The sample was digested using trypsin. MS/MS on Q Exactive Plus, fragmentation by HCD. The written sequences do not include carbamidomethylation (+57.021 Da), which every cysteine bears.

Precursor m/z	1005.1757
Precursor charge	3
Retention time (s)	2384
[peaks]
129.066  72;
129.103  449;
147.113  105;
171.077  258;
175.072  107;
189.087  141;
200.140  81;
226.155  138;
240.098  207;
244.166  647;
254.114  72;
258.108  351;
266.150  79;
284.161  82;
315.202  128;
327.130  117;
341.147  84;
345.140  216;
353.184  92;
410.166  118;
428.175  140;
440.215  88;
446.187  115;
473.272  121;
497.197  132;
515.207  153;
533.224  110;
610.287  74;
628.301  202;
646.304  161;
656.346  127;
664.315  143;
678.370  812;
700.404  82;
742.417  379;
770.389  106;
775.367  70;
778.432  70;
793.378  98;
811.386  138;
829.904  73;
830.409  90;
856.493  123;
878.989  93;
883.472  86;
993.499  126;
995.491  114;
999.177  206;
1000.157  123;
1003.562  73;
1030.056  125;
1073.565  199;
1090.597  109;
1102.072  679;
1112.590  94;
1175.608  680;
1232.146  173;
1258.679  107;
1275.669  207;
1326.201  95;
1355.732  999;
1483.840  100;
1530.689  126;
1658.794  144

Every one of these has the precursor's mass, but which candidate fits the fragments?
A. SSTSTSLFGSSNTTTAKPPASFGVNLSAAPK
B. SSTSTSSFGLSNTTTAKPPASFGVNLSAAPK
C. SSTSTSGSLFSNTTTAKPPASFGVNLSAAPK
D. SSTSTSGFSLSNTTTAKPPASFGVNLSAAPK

SSTSTSLFGSSNTTTAKPPASFGVNLSAAPK, choice A. Per candidate, the matched b and y ions number 27 for A, 22 for B, 22 for C and 22 for D.

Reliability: very high
Ion assignments: {"147.11": "y1", "244.17": "y2", "315.20": "y3", "473.27": "y5", "700.40": "y7", "856.49": "y9", "1003.56": "y10", "1090.60": "y11", "1258.68": "y13", "1355.73": "y14", "678.37": "y14++", "1483.84": "y15", "742.42": "y15++", "878.99": "y18++", "1030.06": "y21++", "1073.57": "y22++", "1102.07": "y23++", "1175.61": "y24++", "1232.15": "y25++", "1275.67": "y26++", "1326.20": "y27++", "175.07": "b2", "664.32": "b7", "811.39": "b8", "1530.69": "b16", "1658.79": "b17", "829.90": "b17++", "129.10": "y1-H2O", "226.16": "y2-H2O", "258.11": "b3-H2O", "345.14": "b4-H2O", "446.19": "b5-H2O", "533.22": "b6-H2O", "646.30": "b7-H2O", "793.38": "b8-H2O", "999.18": "precursor-H2O+++", "171.08": "internal-ST-H2O", "189.09": "internal-ST", "200.14": "internal-AK", "266.15": "internal-PPA", "353.18": "internal-PPAS", "830.41": "b17++ M+1"}